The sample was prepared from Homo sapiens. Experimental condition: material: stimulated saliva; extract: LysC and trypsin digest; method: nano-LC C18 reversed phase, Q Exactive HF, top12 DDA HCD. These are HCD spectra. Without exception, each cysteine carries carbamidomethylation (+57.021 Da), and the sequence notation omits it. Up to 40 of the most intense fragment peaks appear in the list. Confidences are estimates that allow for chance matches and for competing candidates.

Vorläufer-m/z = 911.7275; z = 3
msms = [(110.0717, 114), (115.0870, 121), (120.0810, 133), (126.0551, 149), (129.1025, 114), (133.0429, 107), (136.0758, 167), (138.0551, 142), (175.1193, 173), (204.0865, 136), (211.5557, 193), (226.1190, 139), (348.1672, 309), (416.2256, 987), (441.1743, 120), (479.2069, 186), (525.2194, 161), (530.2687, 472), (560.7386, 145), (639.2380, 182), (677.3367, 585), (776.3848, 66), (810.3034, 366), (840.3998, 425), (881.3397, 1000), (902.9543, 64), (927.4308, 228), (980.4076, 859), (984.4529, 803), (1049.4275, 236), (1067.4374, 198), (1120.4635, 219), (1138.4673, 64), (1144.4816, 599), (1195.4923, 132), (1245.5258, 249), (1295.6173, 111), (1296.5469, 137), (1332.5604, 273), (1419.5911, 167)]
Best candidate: INHMCGNAVSAGTSSTCGSYFNPGSR with an M+1 precursor
Conf.: 0.75
Runners-up: INHMCGN[Deamidated]AVSAGTSSTCGSYFNPGSR (0.10); IN[Deamidated]HMCGNAVSAGTSSTCGSYFNPGSR (0.05)
Measured neutral mass: 2732.161 Da (M+1 peak)
Assigned peaks for the first candidate: 110.0717 is immonium H, 120.0810 is immonium F, 133.0429 is immonium C(cam), 136.0758 is immonium Y, 175.1193 is y1, 348.1672 is b3-NH3, 416.2256 is y4, 441.1743 is b8-NH3^2, 479.2069 is b4-NH3, 530.2687 is y5, 639.2380 is b5-NH3, 677.3367 is y6, 810.3034 is b7-NH3, 840.3998 is y7, 881.3397 is b8-NH3, 927.4308 is y8, 980.4076 is b9-NH3, 984.4529 is y9, 1067.4374 is b10-NH3, 1138.4673 is b11-NH3, 1144.4816 is y10, 1195.4923 is b12-NH3, 1245.5258 is y11, 1296.5469 is b13-NH3, 1332.5604 is y12, 1419.5911 is y13